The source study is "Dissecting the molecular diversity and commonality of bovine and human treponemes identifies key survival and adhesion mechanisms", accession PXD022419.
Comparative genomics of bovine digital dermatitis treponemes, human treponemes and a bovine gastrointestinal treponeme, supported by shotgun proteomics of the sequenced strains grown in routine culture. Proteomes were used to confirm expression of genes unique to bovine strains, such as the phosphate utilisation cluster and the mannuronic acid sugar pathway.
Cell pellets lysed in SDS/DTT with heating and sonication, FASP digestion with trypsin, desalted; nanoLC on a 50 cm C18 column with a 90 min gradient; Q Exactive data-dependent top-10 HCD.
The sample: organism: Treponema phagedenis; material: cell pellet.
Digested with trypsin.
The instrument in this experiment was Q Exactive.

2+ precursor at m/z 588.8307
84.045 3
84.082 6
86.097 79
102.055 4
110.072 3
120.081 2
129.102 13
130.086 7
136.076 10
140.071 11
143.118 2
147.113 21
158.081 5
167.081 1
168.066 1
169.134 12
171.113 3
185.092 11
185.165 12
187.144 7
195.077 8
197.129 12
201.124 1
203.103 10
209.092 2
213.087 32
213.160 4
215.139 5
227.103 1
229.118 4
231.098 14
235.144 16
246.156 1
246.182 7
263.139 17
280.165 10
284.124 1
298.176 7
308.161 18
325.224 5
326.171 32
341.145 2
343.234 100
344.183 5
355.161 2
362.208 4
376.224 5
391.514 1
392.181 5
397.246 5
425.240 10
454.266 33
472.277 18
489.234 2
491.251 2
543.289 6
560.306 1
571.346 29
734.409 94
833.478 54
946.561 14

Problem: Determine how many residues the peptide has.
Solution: Peptide length = 10 residues.

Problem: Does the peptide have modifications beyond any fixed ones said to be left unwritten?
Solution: Nope.

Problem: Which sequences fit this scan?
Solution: ETIVYVEPVK - 99%

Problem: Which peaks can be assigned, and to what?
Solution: 343.23 = y3, 734.41 = y6, 86.10 = imm L/I, 833.48 = y7, 454.27 = y4-H2O, 213.09 = b2-H2O, 326.17 = b3-H2O, 571.35 = y5, 147.11 = y1, 472.28 = y4, 263.14 = int VY, 235.14 = int VY-CO, 231.10 = b2, 946.56 = y8, 129.10 = y1-H2O, 197.13 = int PV, 169.13 = int PV-CO, 185.17 = int IV-CO, 425.24 = b4-H2O, 136.08 = imm Y, 203.10 = a2, 187.14 = int TI-CO, 130.09 = y1-NH3, 246.18 = y2, 84.08 = imm K-NH3, 344.18 = b3, 215.14 = int TI, 376.22 = int IVY, 392.18 = int YVE, 325.22 = y3-H2O, 213.16 = int IV, 102.06 = a1, 362.21 = int VYV, 229.12 = int VE, 84.05 = imm E-H2O, 489.23 = int YVEP, 209.09 = int EP-H2O, 491.25 = int VYVE, 227.10 = int EP, 201.12 = int VE-CO